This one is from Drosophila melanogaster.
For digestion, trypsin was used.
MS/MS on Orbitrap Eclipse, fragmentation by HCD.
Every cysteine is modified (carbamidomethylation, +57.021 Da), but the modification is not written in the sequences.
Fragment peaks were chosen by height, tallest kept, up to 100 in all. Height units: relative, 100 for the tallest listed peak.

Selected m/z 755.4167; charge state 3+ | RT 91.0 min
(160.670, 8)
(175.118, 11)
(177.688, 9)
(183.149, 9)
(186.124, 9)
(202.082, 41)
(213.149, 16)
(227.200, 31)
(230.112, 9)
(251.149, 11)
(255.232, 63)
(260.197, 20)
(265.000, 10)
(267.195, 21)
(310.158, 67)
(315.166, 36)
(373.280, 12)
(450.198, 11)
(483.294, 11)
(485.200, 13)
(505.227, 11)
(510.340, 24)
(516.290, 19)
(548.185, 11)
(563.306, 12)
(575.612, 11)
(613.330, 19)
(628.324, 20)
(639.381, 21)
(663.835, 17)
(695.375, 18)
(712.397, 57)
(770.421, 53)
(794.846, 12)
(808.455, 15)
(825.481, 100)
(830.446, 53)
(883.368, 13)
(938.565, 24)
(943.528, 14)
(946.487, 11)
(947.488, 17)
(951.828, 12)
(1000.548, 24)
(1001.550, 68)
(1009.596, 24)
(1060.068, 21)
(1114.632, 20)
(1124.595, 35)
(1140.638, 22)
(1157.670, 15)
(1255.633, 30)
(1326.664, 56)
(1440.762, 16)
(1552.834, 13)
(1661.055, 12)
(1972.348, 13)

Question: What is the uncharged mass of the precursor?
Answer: That works out to 2263.228 Da: (m/z − 1.00728) × 3.

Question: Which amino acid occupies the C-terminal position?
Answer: Lysine, written K.

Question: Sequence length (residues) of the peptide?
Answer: The peptide has 18 residues.

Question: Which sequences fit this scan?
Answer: KGENLAVLIAMK(+226.08)MEHILK, fairly high, 90%

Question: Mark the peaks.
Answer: 825.481 (b8), 712.397 (b7), 1326.664 (y9), 770.421 (y6), 315.166 (b3), 1124.595 (y7), 1255.633 (y8), 938.565 (b9), 1009.596 (b10), 510.340 (y4), 1140.638 (b11), 639.381 (y5), 628.324 (y8++), 260.197 (y2), 613.330 (b6), 695.375 (b7-NH3), 663.835 (y9++), 808.455 (b8-NH3), 1552.834 (y11), 373.280 (y3), 251.149 (internal HI), 946.487 (b15++), 186.124 (b2)

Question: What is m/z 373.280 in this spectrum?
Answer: The signal at m/z 373.280 corresponds to y3, namely the last 3 residues (ILK), charge 1+.

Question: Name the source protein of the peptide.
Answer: GM14617p (Mccc1, Q9V9T5), residues 647 to 664.

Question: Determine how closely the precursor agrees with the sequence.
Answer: The theoretical value, m/z 755.4158, yields a relative error of +1.2 ppm.